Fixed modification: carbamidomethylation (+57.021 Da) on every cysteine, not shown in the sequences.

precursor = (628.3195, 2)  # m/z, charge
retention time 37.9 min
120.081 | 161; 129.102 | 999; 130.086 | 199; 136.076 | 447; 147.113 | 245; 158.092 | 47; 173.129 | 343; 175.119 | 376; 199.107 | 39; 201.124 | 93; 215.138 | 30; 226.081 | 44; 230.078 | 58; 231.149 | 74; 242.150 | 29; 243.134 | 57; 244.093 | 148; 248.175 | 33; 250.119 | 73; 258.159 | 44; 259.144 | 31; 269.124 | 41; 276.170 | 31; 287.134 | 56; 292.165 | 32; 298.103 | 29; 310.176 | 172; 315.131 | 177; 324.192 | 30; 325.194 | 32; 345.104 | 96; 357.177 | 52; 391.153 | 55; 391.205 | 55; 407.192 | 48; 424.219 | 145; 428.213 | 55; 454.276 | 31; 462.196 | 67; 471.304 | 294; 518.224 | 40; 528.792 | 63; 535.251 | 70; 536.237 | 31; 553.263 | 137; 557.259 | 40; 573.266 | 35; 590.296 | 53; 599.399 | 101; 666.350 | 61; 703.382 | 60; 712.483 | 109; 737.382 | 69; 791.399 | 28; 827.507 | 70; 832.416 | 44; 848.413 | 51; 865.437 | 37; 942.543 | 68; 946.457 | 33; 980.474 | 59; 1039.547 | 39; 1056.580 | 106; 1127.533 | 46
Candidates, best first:
#1 KFDQAIENYK (confident, 99%)
Modifications: none | Monoisotopic mass: 1254.6245 Da | Intensity explained: 59% | Species: Treponema denticola
Matched peaks: 120.081: immonium F, 129.102: y1-H2O, 130.086: y1-NH3, 136.076: immonium Y, 147.113: y1, 248.175: a2, 258.159: b2-H2O, 259.144: b2-NH3, 276.170: b2, 287.134: b5-NH3++, 292.165: y2-H2O, 310.176: y2, 315.131: int. DQA, 357.177: int. IEN, 391.205: b3, 407.192: y3-NH3, 424.219: y3, 428.213: int. DQAI, 462.196: int. FDQA, 535.251: y4-H2O, 536.237: y4-NH3, 553.263: y4, 573.266: b5-NH3, 590.296: b5, 666.350: y5, 703.382: b6, 737.382: y6, 832.416: b7, 848.413: y7-NH3, 865.437: y7, 946.457: b8, 980.474: y8, 1127.533: y9

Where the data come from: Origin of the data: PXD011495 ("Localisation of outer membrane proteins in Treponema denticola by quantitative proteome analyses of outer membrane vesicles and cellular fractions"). Derived from Treponema denticola ATCC 35405. The sample: strain: ATCC 35405. For digestion, trypsin was used. Peptides were fragmented with HCD and the spectra were recorded on Q Exactive.